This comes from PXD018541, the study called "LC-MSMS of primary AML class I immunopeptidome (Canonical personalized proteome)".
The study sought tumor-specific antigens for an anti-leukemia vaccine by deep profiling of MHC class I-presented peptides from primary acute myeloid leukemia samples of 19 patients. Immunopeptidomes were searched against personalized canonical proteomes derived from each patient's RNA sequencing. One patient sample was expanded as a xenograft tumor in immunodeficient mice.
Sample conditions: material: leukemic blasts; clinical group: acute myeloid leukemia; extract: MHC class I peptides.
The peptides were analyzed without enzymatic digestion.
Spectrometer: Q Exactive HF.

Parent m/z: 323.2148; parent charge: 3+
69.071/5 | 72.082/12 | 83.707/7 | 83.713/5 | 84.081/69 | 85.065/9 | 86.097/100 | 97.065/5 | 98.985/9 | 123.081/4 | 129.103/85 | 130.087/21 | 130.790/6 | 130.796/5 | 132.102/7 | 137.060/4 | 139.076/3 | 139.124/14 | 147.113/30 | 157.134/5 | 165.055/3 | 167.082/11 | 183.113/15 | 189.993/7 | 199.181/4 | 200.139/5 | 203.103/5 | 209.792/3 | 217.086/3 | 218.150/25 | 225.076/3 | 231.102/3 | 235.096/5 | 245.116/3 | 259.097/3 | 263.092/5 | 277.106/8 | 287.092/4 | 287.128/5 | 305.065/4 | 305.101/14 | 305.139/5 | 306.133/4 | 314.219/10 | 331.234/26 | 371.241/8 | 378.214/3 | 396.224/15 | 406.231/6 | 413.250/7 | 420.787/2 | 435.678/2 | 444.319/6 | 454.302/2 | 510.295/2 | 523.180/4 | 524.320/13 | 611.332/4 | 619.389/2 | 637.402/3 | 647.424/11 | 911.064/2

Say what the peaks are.
147.113 → y1
218.150 → y2
331.234 → y3
444.319 → y4
396.224 → b4
524.320 → b5
637.402 → b6
129.103 → y1-H2O
130.087 → y1-NH3
200.139 → y2-H2O
378.214 → b4-H2O
619.389 → b6-H2O
183.113 → a2
314.219 → internal KGK
72.082 → immonium V
84.081 → immonium K-NH3
86.097 → immonium L/I

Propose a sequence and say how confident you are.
{"(pyro)-QVKGKILAK": "99%"}

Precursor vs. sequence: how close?
The expected m/z is 323.2148, making the error 0.0 ppm.

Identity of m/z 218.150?
m/z 218.150 is y2: the last 2 residues (AK), charge 1+.